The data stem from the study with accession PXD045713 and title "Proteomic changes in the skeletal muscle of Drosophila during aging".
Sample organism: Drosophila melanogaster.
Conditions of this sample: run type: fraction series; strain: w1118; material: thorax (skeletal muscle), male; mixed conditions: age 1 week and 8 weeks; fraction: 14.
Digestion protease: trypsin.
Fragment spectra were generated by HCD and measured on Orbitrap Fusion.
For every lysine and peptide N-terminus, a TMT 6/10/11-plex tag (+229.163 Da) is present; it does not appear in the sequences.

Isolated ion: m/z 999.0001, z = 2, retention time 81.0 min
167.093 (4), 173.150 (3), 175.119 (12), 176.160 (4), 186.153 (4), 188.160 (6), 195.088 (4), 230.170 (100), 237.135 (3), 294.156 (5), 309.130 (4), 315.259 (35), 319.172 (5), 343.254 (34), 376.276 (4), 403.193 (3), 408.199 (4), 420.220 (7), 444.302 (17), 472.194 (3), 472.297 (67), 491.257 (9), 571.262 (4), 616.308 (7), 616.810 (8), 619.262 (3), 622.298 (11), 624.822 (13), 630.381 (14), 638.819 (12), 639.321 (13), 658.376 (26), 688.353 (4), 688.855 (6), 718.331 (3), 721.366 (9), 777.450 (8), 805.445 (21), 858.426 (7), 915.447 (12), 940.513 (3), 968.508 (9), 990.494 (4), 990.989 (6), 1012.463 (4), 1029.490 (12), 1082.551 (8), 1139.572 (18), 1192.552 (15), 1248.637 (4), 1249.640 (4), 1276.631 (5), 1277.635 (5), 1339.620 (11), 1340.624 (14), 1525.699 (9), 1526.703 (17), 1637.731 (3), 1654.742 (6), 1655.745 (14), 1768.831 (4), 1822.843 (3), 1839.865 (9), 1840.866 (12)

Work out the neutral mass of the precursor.
That works out to 1995.986 Da: (m/z − 1.00728) × 2.

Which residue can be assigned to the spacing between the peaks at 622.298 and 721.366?
The residue mass of valine (V) is 99.068, which matches the gap of 99.068.

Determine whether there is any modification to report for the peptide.
None to report.

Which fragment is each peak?
175.12 [y1 +R] | 319.17 [y3 +GS] | 420.22 [y4 +T] | 491.26 [y5 +A] | 622.30 [y6 +M] | 721.37 [y7 +V] | 858.43 [y8 +H] | 915.45 [y9 +G] | 1029.49 [y10 +N] | 1192.55 [y11 +Y] | 1339.62 [y12 +F] | 1525.70 [y13 +W] | 1654.74 [y14 +E] | 343.25 [b1 +I] | 472.30 [b2 +E] | 658.38 [b3 +W] | 805.45 [b4 +F] | 968.51 [b5 +Y] | 1082.55 [b6 +N] | 1139.57 [b7 +G] | 1276.63 [b8 +H] | 638.82 [b8^2+] | 688.35 [b9^2+ +V] | 403.19 [y4-NH3] | 1012.46 [y10-NH3] | 315.26 [a1] | 444.30 [a2] | 630.38 [a3] | 777.45 [a4] | 940.51 [a5] | 1248.64 [a8] | 990.49 [precursor-NH3^2+] | 167.09 [GH-CO internal] | 195.09 [GH internal] | 237.14 [HV internal] | 294.16 [GHV internal] | 309.13 [NGH internal] | 408.20 [NGHV internal] | 472.19 [YNGH internal] | 230.17 [whole tag] | 639.32 [b8^2+ isotope] | 688.86 [b9^2+ isotope] | 990.99 [precursor-NH3^2+ isotope] | 1249.64 [a8 isotope] | 1277.64 [b8 isotope] | 1340.62 [y12 isotope]

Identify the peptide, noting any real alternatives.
{"IEWFYNGHVMATGSR": 0.99}

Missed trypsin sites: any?
The peptide contains none.

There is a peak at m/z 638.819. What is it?
m/z 638.819 is b8^2+: the first 8 residues (IEWFYNGH), charge 2+.

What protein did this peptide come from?
Titin (sls, Q9I7U4), residues 3710 to 3724 (shared; other genes: 1).